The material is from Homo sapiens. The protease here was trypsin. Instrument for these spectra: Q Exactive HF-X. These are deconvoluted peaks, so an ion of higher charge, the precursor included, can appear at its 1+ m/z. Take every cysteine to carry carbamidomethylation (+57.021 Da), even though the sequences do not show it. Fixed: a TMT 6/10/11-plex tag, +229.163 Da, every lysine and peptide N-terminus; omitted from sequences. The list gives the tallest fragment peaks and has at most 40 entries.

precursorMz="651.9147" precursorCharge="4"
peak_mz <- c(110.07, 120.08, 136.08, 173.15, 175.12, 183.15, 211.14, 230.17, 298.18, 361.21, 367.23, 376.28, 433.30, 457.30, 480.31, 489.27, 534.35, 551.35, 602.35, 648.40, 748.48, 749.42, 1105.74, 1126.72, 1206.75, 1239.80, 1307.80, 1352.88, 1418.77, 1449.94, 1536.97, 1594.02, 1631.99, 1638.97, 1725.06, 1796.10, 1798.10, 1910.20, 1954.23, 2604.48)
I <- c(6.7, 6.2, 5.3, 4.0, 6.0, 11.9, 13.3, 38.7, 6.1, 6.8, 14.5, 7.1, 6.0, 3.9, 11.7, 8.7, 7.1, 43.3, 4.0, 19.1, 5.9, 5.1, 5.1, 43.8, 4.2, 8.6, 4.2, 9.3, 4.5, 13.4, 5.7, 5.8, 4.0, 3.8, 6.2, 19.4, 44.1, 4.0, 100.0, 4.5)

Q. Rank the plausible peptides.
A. HLAPPPLLSPLLPSIKPTVR (confident, 99%)

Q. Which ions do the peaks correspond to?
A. y_8 at 1126.72 | b_3 at 551.35 | whole tag at 230.17 | b_4 at 648.40 | b_1 at 367.23 | y_11 at 1449.94 | b_2 at 480.31 | y_10 at 1352.88 | y_9 at 1239.80 | immonium H at 110.07 | internal LSP at 298.18 | y_1 at 175.12 | y_12 at 1536.97